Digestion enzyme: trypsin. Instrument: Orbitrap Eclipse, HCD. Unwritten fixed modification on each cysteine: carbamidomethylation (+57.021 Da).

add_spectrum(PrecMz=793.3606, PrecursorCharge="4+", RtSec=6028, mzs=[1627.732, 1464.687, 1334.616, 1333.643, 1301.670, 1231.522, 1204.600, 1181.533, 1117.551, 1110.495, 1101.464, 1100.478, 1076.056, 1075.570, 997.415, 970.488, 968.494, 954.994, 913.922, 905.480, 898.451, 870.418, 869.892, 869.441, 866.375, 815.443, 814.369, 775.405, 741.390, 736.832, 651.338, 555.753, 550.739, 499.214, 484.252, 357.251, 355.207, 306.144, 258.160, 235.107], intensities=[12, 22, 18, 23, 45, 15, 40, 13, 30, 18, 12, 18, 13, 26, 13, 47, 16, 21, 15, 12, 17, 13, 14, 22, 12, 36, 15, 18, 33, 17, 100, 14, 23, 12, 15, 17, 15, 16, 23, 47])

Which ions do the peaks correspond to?
y3 +AHK 355.207, y4 +E 484.252, y7 +GSI 741.390, y8 +Q 869.441, y9 +T 970.488, y10 +F 1117.551, y11 +S 1204.600, y12 +E 1333.643, y13 +M 1464.687, y14 +Y 1627.732, y14^2 814.369, y16^2 +AQ 913.922, b2 +AY 235.107, b3 +A 306.144, b10 1100.478, b10^2 550.739, b11 +M 1231.522, y15-NH3^2 869.892

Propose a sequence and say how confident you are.
AYAANSHQEQMLAQYMESFTQGSIEAHK - almost certain